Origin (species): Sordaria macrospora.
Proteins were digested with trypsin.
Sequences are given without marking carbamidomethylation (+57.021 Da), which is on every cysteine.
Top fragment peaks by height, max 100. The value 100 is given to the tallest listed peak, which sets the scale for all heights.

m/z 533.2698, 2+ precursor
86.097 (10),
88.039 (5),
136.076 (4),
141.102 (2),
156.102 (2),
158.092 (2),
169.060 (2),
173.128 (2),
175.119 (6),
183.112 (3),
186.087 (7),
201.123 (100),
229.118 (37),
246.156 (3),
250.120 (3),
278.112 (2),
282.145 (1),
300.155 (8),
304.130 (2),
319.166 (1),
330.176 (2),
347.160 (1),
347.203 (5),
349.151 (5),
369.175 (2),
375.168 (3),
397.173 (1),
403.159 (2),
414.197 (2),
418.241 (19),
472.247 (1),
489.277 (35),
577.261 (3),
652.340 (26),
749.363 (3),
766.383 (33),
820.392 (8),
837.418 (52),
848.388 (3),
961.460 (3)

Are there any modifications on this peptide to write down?
No modification to report.

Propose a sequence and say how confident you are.
DIANYAATAR 99%

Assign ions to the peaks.
86.097 = Imm-L/I; 88.039 = a1; 136.076 = Imm-Y; 158.092 = y1-NH3; 175.119 = y1; 186.087 = int(AN); 201.123 = a2; 229.118 = b2; 246.156 = y2; 250.120 = int(NY-CO); 278.112 = int(NY); 282.145 = b3-H2O; 300.155 = b3; 330.176 = y3-NH3; 347.203 = y3; 349.151 = int(ANY); 397.173 = b4-NH3; 414.197 = b4; 418.241 = y4; 472.247 = y5-NH3; 489.277 = y5; 577.261 = b5; 652.340 = y6; 749.363 = y7-NH3; 766.383 = y7; 837.418 = y8

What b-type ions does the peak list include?
b2, b3, b4 and b5.

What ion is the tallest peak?
m/z 201.123 corresponds to a2, i.e. the first 2 residues (DI), charge 1+, minus CO.